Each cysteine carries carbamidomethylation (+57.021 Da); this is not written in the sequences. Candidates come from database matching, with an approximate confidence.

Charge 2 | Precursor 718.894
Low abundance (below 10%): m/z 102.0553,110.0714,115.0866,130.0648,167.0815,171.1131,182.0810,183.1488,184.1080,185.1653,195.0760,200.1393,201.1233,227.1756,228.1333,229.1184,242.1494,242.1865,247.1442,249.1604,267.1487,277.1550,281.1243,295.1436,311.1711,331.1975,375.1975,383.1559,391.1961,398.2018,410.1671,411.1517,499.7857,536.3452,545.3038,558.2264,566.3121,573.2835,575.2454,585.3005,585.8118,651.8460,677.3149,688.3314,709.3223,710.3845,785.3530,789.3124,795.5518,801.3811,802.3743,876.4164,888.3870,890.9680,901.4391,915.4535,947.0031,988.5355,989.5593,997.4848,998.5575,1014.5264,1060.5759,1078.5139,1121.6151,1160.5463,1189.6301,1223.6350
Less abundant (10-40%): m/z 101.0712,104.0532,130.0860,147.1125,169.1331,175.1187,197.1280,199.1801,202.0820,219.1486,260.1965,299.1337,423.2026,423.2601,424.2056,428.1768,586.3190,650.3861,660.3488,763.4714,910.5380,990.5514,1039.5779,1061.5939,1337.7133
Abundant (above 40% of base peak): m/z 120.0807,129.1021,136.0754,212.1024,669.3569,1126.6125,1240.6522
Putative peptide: VPNSEFLNLYLK, probability 0.99
Share of listed intensity explained: 65%
Protein: Uncharacterized protein (AXG93_673s1060, A0A176WIR6)
Taxon: Marchantia polymorpha
Neutral mass: 1435.773 Da
Order taken from the database: none
Fragment annotation: 102.0553 -> imm E | 120.0807 -> imm F | 129.1021 -> y1-H2O | 130.0860 -> y1-NH3 | 136.0754 -> imm Y | 147.1125 -> y1 | 169.1331 -> a2 | 184.1080 -> internal-PN-CO | 197.1280 -> b2 | 200.1393 -> internal-LN-CO | 202.0820 -> internal-NS | 212.1024 -> internal-PN | 228.1333 -> internal-LN | 242.1865 -> y2-H2O | 249.1604 -> internal-LY-CO | 260.1965 -> y2 | 277.1550 -> internal-LY | 281.1243 -> internal-PNS-H2O | 299.1337 -> internal-PNS | 311.1711 -> b3 | 391.1961 -> internal-NLY | 398.2018 -> b4 | 423.2601 -> y3 | 428.1768 -> internal-PNSE | 536.3452 -> y4 | 575.2454 -> internal-PNSEF | 650.3861 -> y5 | 660.3488 -> y11-H2O^2+ | 669.3569 -> y11^2+ | 688.3314 -> internal-PNSEFL | 710.3845 -> p-NH3^2+ | 763.4714 -> y6 | 901.4391 -> b8 | 910.5380 -> y7 | 1014.5264 -> b9 | 1039.5779 -> y8 | 1126.6125 -> y9 | 1223.6350 -> y10-NH3 | 1240.6522 -> y10 | 1337.7133 -> y11

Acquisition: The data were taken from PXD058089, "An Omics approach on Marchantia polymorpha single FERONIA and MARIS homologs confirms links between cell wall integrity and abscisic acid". The sample was sourced from Marchantia polymorpha. The sample: run type: fraction series; material: thallus with rhizoids; pooled conditions: Tak-1, Tak-2, Mpfer-1, Mpmri-1; extract: strong cation exchange fractionation; fraction: SCX fraction 8. Digestion of the proteins employed trypsin. Peptides were fragmented with HCD and the spectra were recorded on Q Exactive Plus.